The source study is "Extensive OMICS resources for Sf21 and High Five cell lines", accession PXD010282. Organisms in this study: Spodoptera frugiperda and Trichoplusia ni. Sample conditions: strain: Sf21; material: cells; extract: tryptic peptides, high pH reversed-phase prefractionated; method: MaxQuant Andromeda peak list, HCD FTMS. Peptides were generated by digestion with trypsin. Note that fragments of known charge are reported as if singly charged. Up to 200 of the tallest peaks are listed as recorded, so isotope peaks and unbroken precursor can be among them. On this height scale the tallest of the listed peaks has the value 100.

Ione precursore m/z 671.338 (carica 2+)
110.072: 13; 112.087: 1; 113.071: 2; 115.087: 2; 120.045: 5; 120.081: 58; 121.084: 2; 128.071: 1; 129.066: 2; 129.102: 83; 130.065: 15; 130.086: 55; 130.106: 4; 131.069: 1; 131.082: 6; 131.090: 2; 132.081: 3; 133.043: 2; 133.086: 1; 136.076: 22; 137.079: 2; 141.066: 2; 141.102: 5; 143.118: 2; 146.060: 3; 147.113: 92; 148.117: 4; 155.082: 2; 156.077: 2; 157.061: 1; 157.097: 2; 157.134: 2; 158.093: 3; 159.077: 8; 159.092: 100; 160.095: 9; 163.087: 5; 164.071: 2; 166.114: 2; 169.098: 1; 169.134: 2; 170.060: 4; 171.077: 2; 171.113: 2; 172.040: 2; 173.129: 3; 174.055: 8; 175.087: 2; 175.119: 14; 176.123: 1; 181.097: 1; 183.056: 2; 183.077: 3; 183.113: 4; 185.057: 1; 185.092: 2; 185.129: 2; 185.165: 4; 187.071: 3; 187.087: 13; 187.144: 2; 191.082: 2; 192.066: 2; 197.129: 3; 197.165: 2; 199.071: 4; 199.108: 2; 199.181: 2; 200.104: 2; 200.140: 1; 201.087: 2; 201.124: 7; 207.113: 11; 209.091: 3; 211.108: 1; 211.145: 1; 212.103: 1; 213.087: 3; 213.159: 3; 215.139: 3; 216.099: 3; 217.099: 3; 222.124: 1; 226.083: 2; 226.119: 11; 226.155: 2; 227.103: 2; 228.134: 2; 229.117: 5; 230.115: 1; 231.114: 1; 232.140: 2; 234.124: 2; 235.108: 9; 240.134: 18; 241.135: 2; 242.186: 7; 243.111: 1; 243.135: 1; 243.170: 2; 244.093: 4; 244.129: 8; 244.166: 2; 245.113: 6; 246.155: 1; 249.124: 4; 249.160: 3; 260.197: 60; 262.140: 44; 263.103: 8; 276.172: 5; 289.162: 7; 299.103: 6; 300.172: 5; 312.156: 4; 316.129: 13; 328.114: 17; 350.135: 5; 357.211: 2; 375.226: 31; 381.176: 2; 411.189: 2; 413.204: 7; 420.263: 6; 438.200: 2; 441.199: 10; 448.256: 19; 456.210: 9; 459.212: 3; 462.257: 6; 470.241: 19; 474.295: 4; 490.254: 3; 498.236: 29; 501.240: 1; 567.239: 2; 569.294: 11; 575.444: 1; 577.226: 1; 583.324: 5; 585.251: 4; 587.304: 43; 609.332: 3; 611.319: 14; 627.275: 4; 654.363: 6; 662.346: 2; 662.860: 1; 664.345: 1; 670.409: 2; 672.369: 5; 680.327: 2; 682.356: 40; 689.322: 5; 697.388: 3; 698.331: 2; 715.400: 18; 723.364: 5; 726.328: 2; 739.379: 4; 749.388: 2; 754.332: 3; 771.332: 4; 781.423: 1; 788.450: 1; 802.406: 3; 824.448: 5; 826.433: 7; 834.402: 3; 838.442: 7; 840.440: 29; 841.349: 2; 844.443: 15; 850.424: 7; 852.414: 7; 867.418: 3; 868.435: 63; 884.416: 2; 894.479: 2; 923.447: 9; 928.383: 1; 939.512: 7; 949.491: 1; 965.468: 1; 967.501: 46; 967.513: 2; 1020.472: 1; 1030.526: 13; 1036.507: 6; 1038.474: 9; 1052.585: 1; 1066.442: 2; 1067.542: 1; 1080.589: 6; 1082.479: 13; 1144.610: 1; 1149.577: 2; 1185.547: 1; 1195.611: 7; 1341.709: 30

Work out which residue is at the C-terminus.
K (lysine).

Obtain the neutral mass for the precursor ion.
1340.661 Da, found by subtracting 1.00728 from the m/z and multiplying the difference by 2.

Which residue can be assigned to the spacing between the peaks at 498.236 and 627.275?
Gap: 129.039 | Match: glutamate (E) | Residue mass: 129.043

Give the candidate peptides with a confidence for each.
  (pyro)-QSLWEKPDDLK | high, 99%

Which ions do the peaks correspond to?
129.102 (y1-H2O); 130.086 (y1-NH3); 130.106 (y1-H2O M+1); 147.113 (y1); 148.117 (y1 M+1); 159.092 (imm. W); 160.095 (imm. W M+1); 171.077 (a2); 199.071 (b2); 242.186 (y2-H2O); 243.170 (y2-NH3); 260.197 (y2); 312.156 (b3); 328.114 (internal PDD); 357.211 (y3-H2O); 375.226 (y3); 441.199 (internal PDDL); 456.210 (internal KPDD); 470.241 (a4); 490.254 (y4); 498.236 (b4); 569.294 (y5-H2O); 587.304 (y5); 627.275 (b5); 697.388 (y6-H2O); 715.400 (y6); 826.433 (y7-H2O); 844.443 (y7); 1030.526 (y8); 1082.479 (b9)

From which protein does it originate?
Pre-mRNA-processing factor 40 homolog A (LOC118281591, A0A9R0DK36, Spodoptera frugiperda), residues 121 to 131 (other genes whose proteins hold it: 2).

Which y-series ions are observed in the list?
y1, y2, y3, y4, y5, y6, y7 and y8.

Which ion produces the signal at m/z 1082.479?
The peak at m/z 1082.479 comes from b9, that is, the first 9 residues (QSLWEKPDD), charge 1+.

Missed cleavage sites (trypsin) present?
No.